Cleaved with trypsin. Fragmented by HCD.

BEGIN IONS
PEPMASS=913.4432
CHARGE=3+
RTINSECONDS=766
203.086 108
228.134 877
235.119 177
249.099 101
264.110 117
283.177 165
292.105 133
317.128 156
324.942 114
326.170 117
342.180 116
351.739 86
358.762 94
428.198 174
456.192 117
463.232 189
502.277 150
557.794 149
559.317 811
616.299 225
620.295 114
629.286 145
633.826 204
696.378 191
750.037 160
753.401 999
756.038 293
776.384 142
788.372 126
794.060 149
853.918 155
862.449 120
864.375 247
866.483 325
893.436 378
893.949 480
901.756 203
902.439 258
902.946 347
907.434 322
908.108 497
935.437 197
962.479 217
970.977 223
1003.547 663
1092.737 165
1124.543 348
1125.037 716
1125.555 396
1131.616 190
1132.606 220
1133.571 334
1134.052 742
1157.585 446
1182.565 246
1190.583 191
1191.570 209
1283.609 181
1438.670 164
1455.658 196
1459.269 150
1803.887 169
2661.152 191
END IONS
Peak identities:
| m/z | ion |
|---|---|
| 559.317 | y5 |
| 696.378 | y6 +H |
| 753.401 | y7 +G |
| 866.483 | y8 +I |
| 1003.547 | y9 +H |
| 502.277 | y9(2+) |
| 1131.616 | y10 +Q |
| 853.918 | y16(2+) |
| 1803.887 | y17 +P |
| 902.439 | y17(2+) |
| 970.977 | y18(2+) +H |
| 1133.571 | y21(2+) +PVE |
| 1190.583 | y22(2+) +N |
| 228.134 | b3 +GVA |
| 935.437 | b9 |
| 1283.609 | b13 |
| 1182.565 | b23(2+) |
| 557.794 | y10-NH3(2+) |
| 633.826 | y11-H2O(2+) |
| 1438.670 | y13-NH3 |
| 776.384 | y15-H2O(2+) |
| 893.436 | y17-H2O(2+) |
| 1124.543 | y21-H2O(2+) |
| 1125.037 | y21-NH3(2+) |
| 456.192 | b5-NH3 |
| 907.434 | p-H2O(3+) |
| 203.086 | internal-AM |
| 235.119 | internal-HP |
| 317.128 | internal-AMN |
| 326.170 | internal-PVE |
| 463.232 | internal-PVEH |
| 902.946 | y17(2+) M+1 |
First choice: GVAMNPVEHPHGGGNH[Oxidation]QHIGHPSTVR [possible] / GVAMNPVEHPH[Oxidation]GGGNHQHIGHPSTVR [possible]
Positional isomers that this scan does not fully resolve.